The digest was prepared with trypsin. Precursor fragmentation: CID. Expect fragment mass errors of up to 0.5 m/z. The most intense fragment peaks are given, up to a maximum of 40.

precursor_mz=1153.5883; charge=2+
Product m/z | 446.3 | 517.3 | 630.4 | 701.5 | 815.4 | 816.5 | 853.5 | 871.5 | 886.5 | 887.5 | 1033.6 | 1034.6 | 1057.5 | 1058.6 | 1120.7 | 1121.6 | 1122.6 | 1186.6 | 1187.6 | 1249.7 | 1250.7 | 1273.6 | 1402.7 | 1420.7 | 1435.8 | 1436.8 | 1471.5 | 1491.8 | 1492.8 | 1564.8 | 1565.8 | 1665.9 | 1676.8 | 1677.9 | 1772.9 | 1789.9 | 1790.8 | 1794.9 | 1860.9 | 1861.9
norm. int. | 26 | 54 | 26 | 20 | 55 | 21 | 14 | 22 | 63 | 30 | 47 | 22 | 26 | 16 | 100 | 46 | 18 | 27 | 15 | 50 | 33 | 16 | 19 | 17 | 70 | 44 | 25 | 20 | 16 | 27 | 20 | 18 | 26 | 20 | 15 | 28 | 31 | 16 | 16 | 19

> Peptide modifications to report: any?
No, there is none to report.

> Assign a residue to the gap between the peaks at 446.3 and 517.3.
The spacing of 71.0 matches alanine (A), whose residue mass is 71.0.

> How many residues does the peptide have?
The peptide has 21 residues.

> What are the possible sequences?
{"VIDLAETEWESFANAIASLAR": "99%"}

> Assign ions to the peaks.
y4 = 446.3 | y5 = 517.3 | y6 = 630.4 | y7 = 701.5 | y8 = 815.4 | y8 iso1 = 816.5 | b8-H2O = 853.5 | b8 = 871.5 | y9 = 886.5 | y9 iso1 = 887.5 | y10 = 1033.6 | y10 iso1 = 1034.6 | b9 = 1057.5 | b9 iso1 = 1058.6 | y11 = 1120.7 | y11 iso1 = 1121.6 | b10 = 1186.6 | b10 iso1 = 1187.6 | y12 = 1249.7 | y12 iso1 = 1250.7 | b11 = 1273.6 | b12-H2O = 1402.7 | b12 = 1420.7 | y13 = 1435.8 | y13 iso1 = 1436.8 | b13 = 1491.8 | b13 iso1 = 1492.8 | y14 = 1564.8 | y14 iso1 = 1565.8 | y15 = 1665.9 | b15 = 1676.8 | b15 iso1 = 1677.9 | b16-NH3 = 1772.9 | b16 = 1789.9 | b16 iso1 = 1790.8 | y16 = 1794.9 | b17 = 1860.9 | b17 iso1 = 1861.9

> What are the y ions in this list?
y4, y5, y6, y7, y8, y9, y10, y11, y12, y13, y14, y15 and y16.

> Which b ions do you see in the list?
b8, b9, b10, b11, b12, b13, b15, b16 and b17.

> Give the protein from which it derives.
Mitochondrial ribonuclease P catalytic subunit (CHLRE_13g563850v5, A0A2K3CZ39), residues 362 to 382.